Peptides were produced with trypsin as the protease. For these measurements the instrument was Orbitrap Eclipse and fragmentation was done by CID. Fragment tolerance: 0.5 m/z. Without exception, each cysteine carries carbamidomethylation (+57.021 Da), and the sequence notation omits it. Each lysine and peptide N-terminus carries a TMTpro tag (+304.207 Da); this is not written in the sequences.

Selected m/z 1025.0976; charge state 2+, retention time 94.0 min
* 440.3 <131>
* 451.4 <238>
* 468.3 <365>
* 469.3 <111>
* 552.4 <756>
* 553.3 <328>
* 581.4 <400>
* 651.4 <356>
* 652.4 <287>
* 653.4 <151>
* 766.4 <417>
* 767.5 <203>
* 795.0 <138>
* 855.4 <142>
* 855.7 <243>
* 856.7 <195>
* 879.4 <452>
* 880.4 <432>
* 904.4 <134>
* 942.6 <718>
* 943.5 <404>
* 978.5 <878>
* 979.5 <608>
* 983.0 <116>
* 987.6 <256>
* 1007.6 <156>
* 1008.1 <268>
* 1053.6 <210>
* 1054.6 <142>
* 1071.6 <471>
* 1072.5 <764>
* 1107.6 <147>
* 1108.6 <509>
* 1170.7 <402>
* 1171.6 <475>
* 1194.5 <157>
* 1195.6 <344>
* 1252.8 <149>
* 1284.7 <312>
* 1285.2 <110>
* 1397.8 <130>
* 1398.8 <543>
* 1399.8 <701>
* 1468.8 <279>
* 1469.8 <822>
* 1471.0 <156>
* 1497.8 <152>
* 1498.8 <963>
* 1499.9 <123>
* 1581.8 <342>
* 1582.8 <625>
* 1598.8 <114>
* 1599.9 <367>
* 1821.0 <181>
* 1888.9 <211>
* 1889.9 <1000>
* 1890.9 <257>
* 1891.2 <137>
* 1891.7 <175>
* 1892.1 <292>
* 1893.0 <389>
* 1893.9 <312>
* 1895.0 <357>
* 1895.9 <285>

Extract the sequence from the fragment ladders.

The neutral mass is 2048.181 Da for the 2+ precursor at m/z 1025.0976.

Beginning at water plus a proton (19.018), read the y ions from the C-terminus:
y1 451.4: +432.4 = K(+304.21)
y2 552.4: +101.0 = T
y3 651.4: +99.0 = V
y5 855.7: +204.3 = perhaps F + G, or G + M(+15.99) (order unknown)
y6 942.6: +86.9 = S
y7 1071.6: +129.0 = E
y8 1170.7: +99.1 = V
y10 1397.8: +227.1 = perhaps A + R, or L/I + N, or Q + V (order unknown)
y11 1468.8: +71.0 = A
y12 1581.8: +113.0 = L/I
Interval from the last y ion to the full peptide (MH+): 467.4 = Y with the terminal +304.21

The b series is read from the N-terminus and starts from a proton (1.007):
b1 468.3: +467.3 = Y with the terminal +304.21
b2 581.4: +113.1 = L/I
b3 652.4: +71.0 = A
b4 766.4: +114.0 = N
b5 879.4: +113.0 = L/I
b6 978.5: +99.1 = V
b7 1107.6: +129.1 = E
b? 1398.8: +291.2 = perhaps C(+57.02) + M, or Q + Y (order unknown)
b? 1497.8: +99.0 = V
b? 1598.8: +101.0 = T
From the final b ion to the full peptide (MH+, water subtracted): 432.4 = K(+304.21)

The steps fix YLANLVES<gap 204.3>VTK, where a mass stands for residues that they leave open. L is written for L/I.

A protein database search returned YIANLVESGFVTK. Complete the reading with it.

GF weighs 204.090, for the gap of 204.3.
Calculated mass 2048.180 Da; observed 2048.181 Da.

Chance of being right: 99%
Fragment matches: b6 978.5, y2 552.4, y6 942.6, b6 M+1 979.5, b10 1398.8, y7 1071.6, b5 879.4, b4 766.4, y6 M+1 943.5, y8 1170.7, b2 581.4, b1 468.3, y3 651.4, y12 1581.8, b3 652.4, y11 1468.8, y5 855.7, y1 451.4, y7-H2O 1053.6, b4 M+1 767.5, b11 1497.8, b3 M+1 653.4, b7 1107.6, a1 440.3, y10 1397.8, b12 1598.8, b1 M+1 469.3